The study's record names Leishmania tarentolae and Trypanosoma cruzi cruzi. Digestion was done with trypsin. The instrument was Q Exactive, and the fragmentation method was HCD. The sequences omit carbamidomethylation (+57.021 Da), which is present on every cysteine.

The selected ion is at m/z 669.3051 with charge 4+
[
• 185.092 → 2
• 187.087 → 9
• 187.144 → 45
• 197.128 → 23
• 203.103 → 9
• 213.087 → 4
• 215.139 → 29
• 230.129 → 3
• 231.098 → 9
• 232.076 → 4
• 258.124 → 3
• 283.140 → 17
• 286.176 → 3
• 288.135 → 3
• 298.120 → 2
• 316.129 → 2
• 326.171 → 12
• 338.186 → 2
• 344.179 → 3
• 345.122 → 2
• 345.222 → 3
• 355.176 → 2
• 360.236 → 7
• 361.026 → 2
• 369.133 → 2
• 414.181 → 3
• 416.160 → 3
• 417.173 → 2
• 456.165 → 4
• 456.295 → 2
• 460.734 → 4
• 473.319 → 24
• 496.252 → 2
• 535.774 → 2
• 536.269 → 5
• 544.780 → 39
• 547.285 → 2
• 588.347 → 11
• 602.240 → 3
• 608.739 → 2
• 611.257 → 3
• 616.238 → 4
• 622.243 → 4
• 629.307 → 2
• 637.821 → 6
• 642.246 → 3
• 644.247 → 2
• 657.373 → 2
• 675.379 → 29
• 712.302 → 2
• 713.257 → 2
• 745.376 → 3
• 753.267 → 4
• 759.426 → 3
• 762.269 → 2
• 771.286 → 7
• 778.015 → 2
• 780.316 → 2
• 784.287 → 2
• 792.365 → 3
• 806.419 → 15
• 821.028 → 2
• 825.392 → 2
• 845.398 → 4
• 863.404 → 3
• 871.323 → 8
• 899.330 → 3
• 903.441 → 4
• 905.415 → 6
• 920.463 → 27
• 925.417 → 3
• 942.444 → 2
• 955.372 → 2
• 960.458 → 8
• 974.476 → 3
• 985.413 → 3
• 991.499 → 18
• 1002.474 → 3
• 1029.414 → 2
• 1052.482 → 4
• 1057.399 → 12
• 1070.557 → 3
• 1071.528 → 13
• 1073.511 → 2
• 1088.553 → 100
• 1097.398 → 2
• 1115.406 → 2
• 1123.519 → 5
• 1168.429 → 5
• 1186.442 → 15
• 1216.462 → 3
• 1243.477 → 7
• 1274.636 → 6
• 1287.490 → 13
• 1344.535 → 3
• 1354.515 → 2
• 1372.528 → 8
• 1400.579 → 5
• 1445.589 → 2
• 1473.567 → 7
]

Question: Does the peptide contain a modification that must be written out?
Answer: None to report.

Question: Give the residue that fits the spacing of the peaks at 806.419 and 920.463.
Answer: A residue mass of 114.043, that of asparagine (N), matches the observed gap of 114.044.

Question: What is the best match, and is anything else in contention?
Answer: {"ITEWSAHCPSCAWPANMSDIGRK": "99%"}

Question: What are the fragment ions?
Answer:
* 185.092 = internal PS
* 187.144 = a2
* 197.128 = b2-H2O
* 203.103 = internal TE-CO
* 213.087 = internal TE-H2O
* 215.139 = b2
* 230.129 = internal AW-CO
* 231.098 = internal TE
* 232.076 = internal CA
* 258.124 = internal AW
* 283.140 = internal PAN
* 288.135 = internal EW-CO
* 298.120 = internal EW-H2O
* 316.129 = internal EW
* 326.171 = b3-H2O
* 344.179 = b3
* 345.122 = internal CPS
* 355.176 = internal AWP
* 360.236 = y3
* 369.133 = internal AHC
* 414.181 = internal PANM
* 416.160 = internal PSCA
* 456.165 = internal SAHC
* 456.295 = y4-NH3
* 460.734 = y8²⁺
* 473.319 = y4
* 496.252 = y9²⁺
* 535.774 = y10-H2O²⁺
* 536.269 = y10-NH3²⁺
* 544.780 = y10²⁺
* 588.347 = y5
* 602.240 = internal PSCAW
* 616.238 = internal PANMSD
* 629.307 = y11-NH3²⁺
* 637.821 = y11²⁺
* 657.373 = y6-H2O
* 675.379 = y6
* 806.419 = y7
* 825.392 = b7
* 845.398 = y15²⁺
* 903.441 = y8-NH3
* 920.463 = y8
* 925.417 = y16²⁺
* 974.476 = y9-NH3
* 985.413 = b8
* 991.499 = y9
* 1071.528 = y10-NH3
* 1088.553 = y10
* 1274.636 = y11
* 1400.579 = b12

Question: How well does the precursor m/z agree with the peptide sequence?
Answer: theoretical_mz=669.3044; error=+1.0 ppm.

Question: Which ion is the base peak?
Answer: That's y10 at m/z 1088.553, in other words the last 10 residues (PANMSDIGRK), charge 1+.

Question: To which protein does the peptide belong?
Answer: Treble clef zinc finger domain-containing protein (LtaPh_1803400, A0A640KEX0, Leishmania tarentolae), residues 204 to 226.

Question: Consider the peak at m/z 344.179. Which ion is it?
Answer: The signal at m/z 344.179 is annotated b3: the first 3 residues (ITE), charge 1+.